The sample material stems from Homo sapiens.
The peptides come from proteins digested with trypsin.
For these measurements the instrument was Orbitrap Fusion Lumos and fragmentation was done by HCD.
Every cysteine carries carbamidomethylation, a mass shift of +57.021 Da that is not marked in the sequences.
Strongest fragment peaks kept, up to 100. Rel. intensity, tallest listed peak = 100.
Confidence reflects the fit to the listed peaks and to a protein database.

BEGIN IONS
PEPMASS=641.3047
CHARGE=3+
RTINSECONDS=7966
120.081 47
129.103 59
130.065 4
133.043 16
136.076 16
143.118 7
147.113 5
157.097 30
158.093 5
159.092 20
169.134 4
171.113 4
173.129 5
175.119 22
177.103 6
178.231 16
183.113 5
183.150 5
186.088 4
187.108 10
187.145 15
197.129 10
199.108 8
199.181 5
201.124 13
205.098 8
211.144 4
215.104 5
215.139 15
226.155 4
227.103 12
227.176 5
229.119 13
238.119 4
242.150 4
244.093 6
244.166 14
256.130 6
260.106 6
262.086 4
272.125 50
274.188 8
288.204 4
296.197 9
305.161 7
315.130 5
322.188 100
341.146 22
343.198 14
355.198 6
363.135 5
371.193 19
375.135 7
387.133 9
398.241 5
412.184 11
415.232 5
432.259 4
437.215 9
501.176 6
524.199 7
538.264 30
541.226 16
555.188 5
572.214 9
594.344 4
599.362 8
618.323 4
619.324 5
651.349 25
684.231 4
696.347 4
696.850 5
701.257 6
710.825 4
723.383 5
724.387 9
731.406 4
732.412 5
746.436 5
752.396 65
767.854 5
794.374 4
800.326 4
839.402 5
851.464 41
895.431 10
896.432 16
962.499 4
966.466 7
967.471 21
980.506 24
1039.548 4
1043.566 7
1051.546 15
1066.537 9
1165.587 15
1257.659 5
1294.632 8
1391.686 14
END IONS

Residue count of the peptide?
It contains 16 residues.

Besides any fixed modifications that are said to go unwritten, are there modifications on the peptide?
Yes, the peptide carries carbamylation on the N-terminus.

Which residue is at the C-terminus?
Arginine, i.e. R.

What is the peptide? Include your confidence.
* [Carbamyl]-IDVCPENAEVTLTDFR	85%
* none of these	15%

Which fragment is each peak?
- 120.081: immonium F
- 129.103: a1+
- 133.043: immonium C(cam)
- 157.097: b1+
- 158.093: y1-NH3+
- 173.129: int(VT-CO)
- 175.119: y1+
- 183.113: int(VT-H2O)
- 186.088: int(NA)
- 187.108: int(DV-CO)
- 187.145: int(TL-CO)
- 197.129: int(TL-H2O)
- 199.108: int(PE-CO)
- 201.124: int(VT)
- 215.104: int(DV)
- 215.139: int(TL)
- 227.103: int(PE)
- 229.119: int(EV)
- 244.093: int(EN)
- 260.106: int(VC)
- 272.125: b2+
- 305.161: y2-NH3+
- 315.130: int(ENA)
- 322.188: y2+
- 341.146: int(PEN)
- 343.198: a3+
- 371.193: b3+
- 375.135: int(DVC)
- 387.133: int(CPE)
- 412.184: int(PENA)
- 437.215: y3+
- 501.176: int(CPEN)
- 538.264: y4+
- 541.226: int(PENAE)
- 651.349: y5+
- 696.347: y12++
- 696.850: y12++ M+1
- 752.396: y6+
- 767.854: y13-NH3++
- 851.464: y7+
- 962.499: y8-H2O+
- 980.506: y8+
- 1051.546: y9+
- 1165.587: y10+
- 1294.632: y11+
- 1391.686: y12+

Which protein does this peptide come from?
Cartilage oligomeric matrix protein (COMP, P49747), residues 517 to 532; it is shared, with other genes numbering 1.

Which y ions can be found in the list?
y1, y2, y3, y4, y5, y6, y7, y8, y9, y10, y11 and y12.

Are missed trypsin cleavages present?
No site was missed.

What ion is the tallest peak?
The peak at m/z 322.188 is the ion y2+, which here means the last 2 residues (FR), charge 1+.